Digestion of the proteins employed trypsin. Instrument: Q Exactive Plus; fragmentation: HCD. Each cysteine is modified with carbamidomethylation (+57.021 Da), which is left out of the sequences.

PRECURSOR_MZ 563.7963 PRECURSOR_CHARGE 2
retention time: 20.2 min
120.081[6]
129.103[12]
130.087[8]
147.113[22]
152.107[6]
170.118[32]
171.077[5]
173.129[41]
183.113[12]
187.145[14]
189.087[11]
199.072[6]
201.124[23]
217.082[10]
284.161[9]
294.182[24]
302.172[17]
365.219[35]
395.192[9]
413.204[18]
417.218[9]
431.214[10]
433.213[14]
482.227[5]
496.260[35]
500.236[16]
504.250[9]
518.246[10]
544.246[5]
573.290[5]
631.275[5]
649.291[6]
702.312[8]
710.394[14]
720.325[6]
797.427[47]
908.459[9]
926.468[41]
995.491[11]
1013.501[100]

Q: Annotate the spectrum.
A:
y1 +K: 147.113
y2 +F: 294.182
y3 +A: 365.219
y4 +M: 496.260
y5 +K(hib): 710.394
y6 +S: 797.427
y7 +E: 926.468
y8 +S: 1013.501
b2 +IS: 201.124
y1-H2O: 129.103
y1-NH3: 130.087
y7-H2O: 908.459
y8-H2O: 995.491
b2-H2O: 183.113
b8-NH3(2+): 482.227
a2: 173.129
a3: 302.172
internal SE-CO: 189.087
internal SE-H2O: 199.072
internal SE: 217.082
internal ESK(hib)-H2O: 413.204
internal K(hib)MA: 417.218
internal ESK(hib): 431.214
internal SK(hib)M: 433.213
internal SK(hib)MA: 504.250
internal SESK(hib): 518.246
imm F: 120.081

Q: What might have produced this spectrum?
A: ISESK(hib)MAFK
Assignment confidence: 0.90

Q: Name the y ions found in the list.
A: y1, y2, y3, y4, y5, y6, y7 and y8.

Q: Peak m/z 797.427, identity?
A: It is y6 at m/z 797.427: the last 6 residues (SKMAFK), charge 1+.

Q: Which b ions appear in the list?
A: b2.

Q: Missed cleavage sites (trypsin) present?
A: There are none.